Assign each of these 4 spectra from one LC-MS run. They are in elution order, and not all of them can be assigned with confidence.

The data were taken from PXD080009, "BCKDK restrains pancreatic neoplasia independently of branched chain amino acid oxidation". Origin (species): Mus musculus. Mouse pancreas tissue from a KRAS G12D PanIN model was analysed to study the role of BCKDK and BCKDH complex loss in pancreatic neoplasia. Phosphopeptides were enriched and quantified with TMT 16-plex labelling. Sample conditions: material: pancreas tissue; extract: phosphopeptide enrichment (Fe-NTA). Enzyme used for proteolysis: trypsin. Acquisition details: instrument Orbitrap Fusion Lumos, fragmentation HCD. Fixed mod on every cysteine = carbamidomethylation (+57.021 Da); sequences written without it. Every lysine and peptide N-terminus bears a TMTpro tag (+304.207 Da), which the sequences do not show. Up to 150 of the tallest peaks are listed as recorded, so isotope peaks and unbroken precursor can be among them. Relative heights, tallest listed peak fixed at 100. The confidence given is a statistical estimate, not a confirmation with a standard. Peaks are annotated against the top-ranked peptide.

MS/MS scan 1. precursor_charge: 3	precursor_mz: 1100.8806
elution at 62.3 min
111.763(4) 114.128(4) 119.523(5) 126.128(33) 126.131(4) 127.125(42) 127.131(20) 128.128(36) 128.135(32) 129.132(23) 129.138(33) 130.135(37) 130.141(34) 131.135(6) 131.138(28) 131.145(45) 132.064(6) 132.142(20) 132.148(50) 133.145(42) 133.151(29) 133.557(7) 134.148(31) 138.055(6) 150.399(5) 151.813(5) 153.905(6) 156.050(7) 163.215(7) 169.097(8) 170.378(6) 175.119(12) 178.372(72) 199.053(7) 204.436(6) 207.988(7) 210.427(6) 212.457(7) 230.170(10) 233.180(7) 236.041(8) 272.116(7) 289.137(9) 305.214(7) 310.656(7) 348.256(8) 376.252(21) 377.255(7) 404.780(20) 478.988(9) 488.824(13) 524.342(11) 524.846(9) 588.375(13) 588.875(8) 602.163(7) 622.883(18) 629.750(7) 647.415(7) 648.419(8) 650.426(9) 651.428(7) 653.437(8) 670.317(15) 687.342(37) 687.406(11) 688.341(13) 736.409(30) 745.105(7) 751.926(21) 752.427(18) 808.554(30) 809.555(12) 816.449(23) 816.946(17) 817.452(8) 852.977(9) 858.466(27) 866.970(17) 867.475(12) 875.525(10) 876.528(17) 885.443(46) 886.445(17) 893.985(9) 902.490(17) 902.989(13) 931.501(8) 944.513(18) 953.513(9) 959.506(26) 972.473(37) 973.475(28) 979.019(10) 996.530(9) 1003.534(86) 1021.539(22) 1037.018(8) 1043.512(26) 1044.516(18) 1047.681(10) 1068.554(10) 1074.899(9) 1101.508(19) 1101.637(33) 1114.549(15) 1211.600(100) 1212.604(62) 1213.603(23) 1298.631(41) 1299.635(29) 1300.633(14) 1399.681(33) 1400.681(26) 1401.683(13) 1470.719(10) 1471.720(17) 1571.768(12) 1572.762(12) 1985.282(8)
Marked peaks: 126.128 reporter ion, 126.131 reporter ion, 127.125 reporter ion, 127.131 reporter ion, 128.128 reporter ion, 128.135 reporter ion, 129.132 reporter ion, 129.138 reporter ion, 130.135 reporter ion, 130.141 reporter ion, 131.135 reporter ion, 131.138 reporter ion, 131.145 reporter ion, 132.142 reporter ion, 132.148 reporter ion, 133.145 reporter ion, 133.151 reporter ion, 134.148 reporter ion, 169.097 int(PA), 175.119 y1, 305.214 intact tag, 348.256 a1, 376.252 b1, 377.255 b1 13C, 404.780 b2 2+, 488.824 b4 2+, 524.342 b5 2+, 524.846 b5 2+ 13C, 588.375 b6 2+, 588.875 b6 2+ 13C, 622.883 b7-H3PO4 2+, 670.317 y6-NH3, 687.342 y6, 687.406 b8-H3PO4 2+, 688.341 y6 13C, 751.926 b9-H3PO4 2+, 752.427 b9-H3PO4 2+ 13C, 808.554 b2, 809.555 b2 13C, 816.449 b10-H3PO4 2+, 816.946 b10-H3PO4 2+ 13C, 817.452 b10-H3PO4 2+ 13C2, 866.970 b11-H3PO4 2+, 867.475 b11-H3PO4 2+ 13C, 885.443 y8, 886.445 y8 13C, 902.490 b12-H3PO4 2+, 902.989 b12-H3PO4 2+ 13C, 972.473 y9, 973.475 y9 13C, 996.530 b14-H3PO4 2+, 1043.512 y10, 1044.516 y10 13C, 1047.681 b5, 1114.549 y11, 1211.600 y12, 1212.604 y12 13C, 1213.603 y12 13C2, 1298.631 y13, 1299.635 y13 13C, 1300.633 y13 13C2, 1399.681 y14, 1400.681 y14 13C, 1401.683 y14 13C2, 1470.719 y15, 1471.720 y15 13C, 1571.768 y16, 1572.762 y16 13C
What it could be: {"AKPAAQS[+79.9663]EEETATSPAASPTPQSAER": "near certain, 99%"}

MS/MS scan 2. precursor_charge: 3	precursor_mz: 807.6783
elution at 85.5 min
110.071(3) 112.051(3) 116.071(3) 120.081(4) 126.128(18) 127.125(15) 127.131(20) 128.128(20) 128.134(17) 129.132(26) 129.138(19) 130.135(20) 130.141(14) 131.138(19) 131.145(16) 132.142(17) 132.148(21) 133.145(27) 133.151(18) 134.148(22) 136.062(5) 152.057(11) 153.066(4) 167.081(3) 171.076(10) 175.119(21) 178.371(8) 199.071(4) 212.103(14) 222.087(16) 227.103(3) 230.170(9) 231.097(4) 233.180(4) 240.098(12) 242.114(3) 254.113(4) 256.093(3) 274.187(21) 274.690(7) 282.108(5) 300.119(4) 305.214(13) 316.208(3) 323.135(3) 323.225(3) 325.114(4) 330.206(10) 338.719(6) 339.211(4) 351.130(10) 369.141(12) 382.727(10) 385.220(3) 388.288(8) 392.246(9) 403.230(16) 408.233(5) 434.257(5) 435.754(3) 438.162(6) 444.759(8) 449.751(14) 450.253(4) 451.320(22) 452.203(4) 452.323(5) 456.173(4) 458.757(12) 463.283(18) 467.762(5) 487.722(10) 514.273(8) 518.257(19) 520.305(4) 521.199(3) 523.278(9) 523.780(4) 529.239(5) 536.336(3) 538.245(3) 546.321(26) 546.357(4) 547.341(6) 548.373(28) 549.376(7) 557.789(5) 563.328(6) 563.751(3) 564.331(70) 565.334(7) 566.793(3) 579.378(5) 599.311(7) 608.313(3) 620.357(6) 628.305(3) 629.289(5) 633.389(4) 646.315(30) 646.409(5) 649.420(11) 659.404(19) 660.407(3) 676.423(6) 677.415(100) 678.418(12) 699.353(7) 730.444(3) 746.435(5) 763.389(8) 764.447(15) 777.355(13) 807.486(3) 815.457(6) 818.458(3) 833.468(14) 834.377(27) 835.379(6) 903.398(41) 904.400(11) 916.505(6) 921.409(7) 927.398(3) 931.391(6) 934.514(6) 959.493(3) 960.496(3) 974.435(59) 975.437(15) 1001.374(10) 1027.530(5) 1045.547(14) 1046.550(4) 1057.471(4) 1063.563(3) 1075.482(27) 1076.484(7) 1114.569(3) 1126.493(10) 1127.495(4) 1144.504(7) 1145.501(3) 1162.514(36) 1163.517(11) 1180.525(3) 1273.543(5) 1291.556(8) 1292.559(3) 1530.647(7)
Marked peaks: 126.128 reporter ion, 127.125 reporter ion, 127.131 reporter ion, 128.128 reporter ion, 128.134 reporter ion, 129.132 reporter ion, 129.138 reporter ion, 130.135 reporter ion, 130.141 reporter ion, 131.138 reporter ion, 131.145 reporter ion, 132.142 reporter ion, 132.148 reporter ion, 133.145 reporter ion, 133.151 reporter ion, 134.148 reporter ion, 175.119 y1, 231.097 int(TE), 274.187 y2, 305.214 intact tag, 385.220 y3-H2O, 392.246 b1, 403.230 y3, 452.203 y8-H3PO4 2+, 463.283 b2, 487.722 y9-H3PO4 2+, 518.257 y4, 536.336 a3, 538.245 y10-H3PO4 2+, 546.321 b3-H2O, 564.331 b3, 565.334 b3 13C, 628.305 y5-H2O, 629.289 y5-NH3, 646.315 y5, 649.420 a4, 659.404 b4-H2O, 660.407 b4-H2O 13C, 677.415 b4, 678.418 b4 13C, 746.435 b5-H2O, 764.447 b5, 777.355 y6, 833.468 b6-H3PO4, 834.377 y7, 835.379 y7 13C, 903.398 y8-H3PO4, 904.400 y8-H3PO4 13C, 934.514 b7-H3PO4, 974.435 y9-H3PO4, 975.437 y9-H3PO4 13C, 1001.374 y8, 1063.563 b8-H3PO4, 1075.482 y10-H3PO4, 1076.484 y10-H3PO4 13C, 1162.514 y11-H3PO4, 1163.517 y11-H3PO4 13C, 1291.556 y12-H3PO4, 1292.559 y12-H3PO4 13C
What it could be: {"SATLSS[+79.9663]TESTAS[+79.9663]GMQDEVR": "likely, 80%", "SATLSST[+79.9663]ESTAS[+79.9663]GMQDEVR": "long shot, 15%"}

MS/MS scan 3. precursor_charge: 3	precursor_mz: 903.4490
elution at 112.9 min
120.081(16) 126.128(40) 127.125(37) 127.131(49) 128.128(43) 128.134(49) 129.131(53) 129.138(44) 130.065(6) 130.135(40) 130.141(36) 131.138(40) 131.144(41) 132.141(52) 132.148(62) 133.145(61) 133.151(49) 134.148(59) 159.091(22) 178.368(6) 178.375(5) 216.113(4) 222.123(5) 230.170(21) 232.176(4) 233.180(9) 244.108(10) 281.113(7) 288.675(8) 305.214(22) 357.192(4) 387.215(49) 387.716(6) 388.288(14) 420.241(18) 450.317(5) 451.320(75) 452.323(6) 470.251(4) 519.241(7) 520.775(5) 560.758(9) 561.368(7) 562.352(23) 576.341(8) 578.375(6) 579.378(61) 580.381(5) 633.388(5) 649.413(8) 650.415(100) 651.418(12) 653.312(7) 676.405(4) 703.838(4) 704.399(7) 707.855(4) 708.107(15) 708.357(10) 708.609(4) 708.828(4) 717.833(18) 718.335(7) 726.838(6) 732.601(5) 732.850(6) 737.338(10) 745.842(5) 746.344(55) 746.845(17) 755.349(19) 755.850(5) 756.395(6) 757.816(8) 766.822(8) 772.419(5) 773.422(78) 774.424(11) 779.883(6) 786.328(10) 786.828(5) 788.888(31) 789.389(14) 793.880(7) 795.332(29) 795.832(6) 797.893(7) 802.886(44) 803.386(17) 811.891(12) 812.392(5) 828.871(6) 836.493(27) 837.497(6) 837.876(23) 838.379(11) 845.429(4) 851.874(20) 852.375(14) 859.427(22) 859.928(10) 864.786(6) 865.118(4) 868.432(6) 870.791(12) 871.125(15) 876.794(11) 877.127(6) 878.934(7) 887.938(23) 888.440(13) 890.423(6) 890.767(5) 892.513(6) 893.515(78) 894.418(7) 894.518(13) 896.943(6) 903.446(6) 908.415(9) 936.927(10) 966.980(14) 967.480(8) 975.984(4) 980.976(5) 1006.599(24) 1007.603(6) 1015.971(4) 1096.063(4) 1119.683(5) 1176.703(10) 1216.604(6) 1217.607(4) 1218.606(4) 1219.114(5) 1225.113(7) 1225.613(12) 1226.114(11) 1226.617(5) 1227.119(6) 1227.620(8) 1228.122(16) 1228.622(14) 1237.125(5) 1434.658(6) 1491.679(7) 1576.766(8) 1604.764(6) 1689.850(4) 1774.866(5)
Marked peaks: 126.128 reporter ion, 127.125 reporter ion, 127.131 reporter ion, 128.128 reporter ion, 128.134 reporter ion, 129.131 reporter ion, 129.138 reporter ion, 130.135 reporter ion, 130.141 reporter ion, 131.138 reporter ion, 131.144 reporter ion, 132.141 reporter ion, 132.148 reporter ion, 133.145 reporter ion, 133.151 reporter ion, 134.148 reporter ion, 159.091 Imm-W, 216.113 int(GW-CO), 244.108 int(GW), 288.675 b2 2+, 305.214 intact tag, 357.192 int(LGW), 387.215 b4-H3PO4 2+, 387.716 b4-H3PO4 2+ 13C, 420.241 b1, 451.320 y1, 452.323 y1 13C, 519.241 b6-H2O 2+, 561.368 y2-H2O, 562.352 y2-NH3, 576.341 b2, 579.378 y2, 580.381 y2 13C, 633.388 y3-NH3, 650.415 y3, 651.418 y3 13C, 653.312 b9-H3PO4 2+, 676.405 a3, 704.399 b3, 717.833 b10-H3PO4 2+, 718.335 b10-H3PO4 2+ 13C, 746.344 b11-H3PO4 2+, 746.845 b11-H3PO4 2+ 13C, 757.816 b10-H2O 2+, 766.822 b10 2+, 773.422 b4-H3PO4, 774.424 b4-H3PO4 13C, 786.328 b11-H2O 2+, 786.828 b11-H2O 2+ 13C, 795.332 b11 2+, 795.832 b11 2+ 13C, 802.886 b12-H3PO4 2+, 803.386 b12-H3PO4 2+ 13C, 836.493 y4, 837.497 y4 13C, 851.874 b12 2+, 852.375 b12 2+ 13C, 859.427 b13-H3PO4 2+, 859.928 b13-H3PO4 2+ 13C, 870.791 parent-H3PO4 3+, 871.125 parent-H3PO4 3+ 13C, 887.938 b14-H3PO4 2+, 888.440 b14-H3PO4 2+ 13C, 893.515 y5, 894.518 y5 13C, 903.446 parent 3+, 908.415 b13 2+, 936.927 b14 2+, 980.976 b15-H3PO4 2+, 1006.599 y6, 1007.603 y6 13C, 1096.063 y17-H3PO4 2+, 1119.683 y7, 1176.703 y8, 1434.658 b10-H3PO4, 1491.679 b11-H3PO4, 1604.764 b12-H3PO4, 1774.866 b14-H3PO4
What it could be: {"DRQS[+79.9663]PSTCSEGLLGWAQK": "near certain, 99%"}

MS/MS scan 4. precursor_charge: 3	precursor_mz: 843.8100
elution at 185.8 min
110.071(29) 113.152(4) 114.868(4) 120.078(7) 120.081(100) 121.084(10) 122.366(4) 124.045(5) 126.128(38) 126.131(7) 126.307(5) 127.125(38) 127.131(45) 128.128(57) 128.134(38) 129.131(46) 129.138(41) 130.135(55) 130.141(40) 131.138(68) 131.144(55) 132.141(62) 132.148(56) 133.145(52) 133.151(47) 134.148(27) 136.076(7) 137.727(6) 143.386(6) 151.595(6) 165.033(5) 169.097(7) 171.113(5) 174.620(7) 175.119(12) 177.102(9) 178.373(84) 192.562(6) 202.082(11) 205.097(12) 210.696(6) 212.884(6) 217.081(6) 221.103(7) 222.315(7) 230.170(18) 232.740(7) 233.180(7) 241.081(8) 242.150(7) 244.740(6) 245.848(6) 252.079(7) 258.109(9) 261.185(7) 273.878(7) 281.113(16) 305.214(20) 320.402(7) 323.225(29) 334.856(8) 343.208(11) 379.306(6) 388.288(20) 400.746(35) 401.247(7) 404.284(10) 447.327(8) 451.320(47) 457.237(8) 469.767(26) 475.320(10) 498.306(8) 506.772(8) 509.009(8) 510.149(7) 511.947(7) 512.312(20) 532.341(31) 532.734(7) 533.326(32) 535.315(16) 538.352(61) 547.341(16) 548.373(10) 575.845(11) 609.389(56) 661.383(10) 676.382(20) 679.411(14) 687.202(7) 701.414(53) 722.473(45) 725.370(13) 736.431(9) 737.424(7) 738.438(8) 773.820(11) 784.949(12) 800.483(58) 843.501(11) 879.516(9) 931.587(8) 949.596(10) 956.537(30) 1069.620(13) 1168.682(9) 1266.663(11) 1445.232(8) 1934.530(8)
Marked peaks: 126.128 reporter ion, 126.131 reporter ion, 127.125 reporter ion, 127.131 reporter ion, 128.128 reporter ion, 128.134 reporter ion, 129.131 reporter ion, 129.138 reporter ion, 130.135 reporter ion, 130.141 reporter ion, 131.138 reporter ion, 131.144 reporter ion, 132.141 reporter ion, 132.148 reporter ion, 133.145 reporter ion, 133.151 reporter ion, 134.148 reporter ion, 305.214 intact tag, 404.284 b1, 451.320 y1, 533.326 b2, 538.352 y2, 609.389 y3, 701.414 b4, 722.473 y4, 800.483 b5, 931.587 y6-H2O, 949.596 y6, 956.537 b7-H3PO4, 1069.620 b8-H3PO4, 1168.682 b9-H3PO4, 1266.663 b9
What it could be: {"VEPAVSS[+79.9663]IVNSIQVLASK": "toss-up, 60%", "VEPAVS[+79.9663]SIVNSIQVLASK": "long shot, 35%"}